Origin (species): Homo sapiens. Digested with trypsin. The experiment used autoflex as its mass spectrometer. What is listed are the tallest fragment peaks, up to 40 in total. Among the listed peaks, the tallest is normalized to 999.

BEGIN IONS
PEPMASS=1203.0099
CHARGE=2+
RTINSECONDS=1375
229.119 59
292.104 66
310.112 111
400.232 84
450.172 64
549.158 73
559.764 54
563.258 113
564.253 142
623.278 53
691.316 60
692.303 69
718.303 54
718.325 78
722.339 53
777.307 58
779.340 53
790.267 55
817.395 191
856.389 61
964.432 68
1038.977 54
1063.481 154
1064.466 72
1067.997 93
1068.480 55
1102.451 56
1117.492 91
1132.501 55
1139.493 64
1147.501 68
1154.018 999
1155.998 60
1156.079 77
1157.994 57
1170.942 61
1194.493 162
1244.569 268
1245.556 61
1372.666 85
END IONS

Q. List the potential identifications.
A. GDHAS[Phospho]LENEKPGTGDVC[Carbamidomethyl]SAPAGR - 0.99

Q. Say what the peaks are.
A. 292.104 is b_3-18 | 310.112 is b_3 | 400.232 is y_4 | 450.172 is b_5-98 | 563.258 is b_6-98 | 692.303 is b_7-98 | 718.325 is y_7 | 790.267 is b_7 | 817.395 is y_8 | 1063.481 is b_10-98 | 1067.997 is y_21-98^2 | 1147.501 is y_12 | 1154.018 is prec-98^2 | 1194.493 is prec-17^2 | 1244.569 is y_13 | 1372.666 is y_14

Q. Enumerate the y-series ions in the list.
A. y4, y7, y8, y12, y13 and y14.

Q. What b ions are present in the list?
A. b3 and b7.